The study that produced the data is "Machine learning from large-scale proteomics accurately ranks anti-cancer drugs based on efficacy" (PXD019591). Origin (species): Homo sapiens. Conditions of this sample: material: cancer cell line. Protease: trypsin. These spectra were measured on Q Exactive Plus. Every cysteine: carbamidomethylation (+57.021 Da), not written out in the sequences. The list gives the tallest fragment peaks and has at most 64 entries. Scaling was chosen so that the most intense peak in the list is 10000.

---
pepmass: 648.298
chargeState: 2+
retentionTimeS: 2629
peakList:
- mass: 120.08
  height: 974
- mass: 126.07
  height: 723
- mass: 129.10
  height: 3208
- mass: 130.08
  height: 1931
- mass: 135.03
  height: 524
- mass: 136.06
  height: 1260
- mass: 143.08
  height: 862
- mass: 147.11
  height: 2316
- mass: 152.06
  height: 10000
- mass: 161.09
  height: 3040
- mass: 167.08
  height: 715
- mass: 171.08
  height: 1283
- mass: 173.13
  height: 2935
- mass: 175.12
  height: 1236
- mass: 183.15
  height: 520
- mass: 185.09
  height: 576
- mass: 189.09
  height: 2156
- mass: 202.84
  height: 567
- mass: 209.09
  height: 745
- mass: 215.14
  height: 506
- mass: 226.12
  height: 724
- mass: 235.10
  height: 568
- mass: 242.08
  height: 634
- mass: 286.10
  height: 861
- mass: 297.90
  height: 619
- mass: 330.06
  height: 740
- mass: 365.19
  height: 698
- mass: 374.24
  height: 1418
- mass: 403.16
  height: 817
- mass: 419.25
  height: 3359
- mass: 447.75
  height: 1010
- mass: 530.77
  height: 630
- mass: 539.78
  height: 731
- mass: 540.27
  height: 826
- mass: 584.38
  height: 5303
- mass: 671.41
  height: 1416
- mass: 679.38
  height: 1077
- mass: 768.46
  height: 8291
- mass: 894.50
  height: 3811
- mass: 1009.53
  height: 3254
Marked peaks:
147.11 y1+
374.24 y4+
584.38 y6+
671.41 y7+
768.46 y8+
189.09 b2+
129.10 y1-H2O+
130.08 y1-NH3+
419.25 y9-H3PO4++
894.50 y10-H3PO4+
447.75 y10-H3PO4++
1009.53 y11-H3PO4+
171.08 b2-H2O+
286.10 b3-H2O+
161.09 a2+
167.08 int. PS-H2O
185.09 int. PS
Putative peptide: TSDGS(ph)PSPLGGIK
Conf.: 99%
Alternatives: -
Monoisotopic mass: 1294.5806 Da
Bond coverage: 6 of 12
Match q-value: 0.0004
Organism: Homo sapiens